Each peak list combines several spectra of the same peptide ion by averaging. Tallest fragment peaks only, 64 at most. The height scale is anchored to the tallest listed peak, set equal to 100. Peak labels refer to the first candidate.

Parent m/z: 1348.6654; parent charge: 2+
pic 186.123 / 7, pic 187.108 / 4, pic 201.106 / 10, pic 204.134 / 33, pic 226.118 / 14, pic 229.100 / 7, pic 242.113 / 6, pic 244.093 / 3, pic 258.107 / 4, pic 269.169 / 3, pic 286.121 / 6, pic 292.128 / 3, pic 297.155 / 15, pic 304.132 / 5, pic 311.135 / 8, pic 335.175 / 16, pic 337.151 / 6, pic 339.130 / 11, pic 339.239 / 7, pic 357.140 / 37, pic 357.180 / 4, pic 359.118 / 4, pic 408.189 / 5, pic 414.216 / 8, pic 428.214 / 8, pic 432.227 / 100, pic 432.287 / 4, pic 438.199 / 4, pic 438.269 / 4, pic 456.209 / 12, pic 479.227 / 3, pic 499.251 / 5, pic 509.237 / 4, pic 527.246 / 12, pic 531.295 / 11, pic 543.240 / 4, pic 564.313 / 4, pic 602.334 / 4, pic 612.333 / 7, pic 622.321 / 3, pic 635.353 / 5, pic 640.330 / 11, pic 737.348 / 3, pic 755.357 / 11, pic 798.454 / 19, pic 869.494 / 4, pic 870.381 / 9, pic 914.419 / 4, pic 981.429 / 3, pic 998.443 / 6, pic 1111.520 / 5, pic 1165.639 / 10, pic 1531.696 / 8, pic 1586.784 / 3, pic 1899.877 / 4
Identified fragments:
y(2)	204.134
y(3)	335.175
y(4)	432.227
y(5)	531.295
y(6)	602.334
y(8)	798.454
y(9)	869.494
y(12)	1165.639
b(3)	242.113
b(4)	357.140
b(5)	456.209
b(6)	527.246
b(7)	640.330
b(8)	755.357
b(9)	870.381
b(10)	998.443
b(11)	1111.520
b(14)	1531.696
y(2)-H2O	186.123
y(2)-NH3	187.108
y(4)-H2O	414.216
b(4)-H2O	339.130
b(5)-H2O	438.199
b(6)-H2O	509.237
b(7)-H2O	622.321
b(8)-H2O	737.348
a(5)	428.214
a(6)	499.251
a(7)	612.333
internal PM-CO	201.106
internal PQ	226.118
internal PM	229.100
internal DQ	244.093
internal QE	258.107
internal PMG	286.121
internal YQ	292.128
internal PQA	297.155
internal DQL	357.180
internal DDQ	359.118
internal PQAAPV	564.313
Best candidate: PGSDVALDDQLYQEPQAAPVAVPMGK
Confidence: firm, 99%
Modifications: none | Formula: C118H186N30O40S | Calculated monoisotopic mass: 2695.3163 Da | Intensity explained: 87% | From protein: Replication restart protein DnaT (dnaT, P0A8J2) | Residues whose order the peaks leave open: P1-S3, Y12-E14, P15-A17, P19-V20, G25-K26

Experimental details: Sample origin: Escherichia coli. Note that fragmentation was by HCD.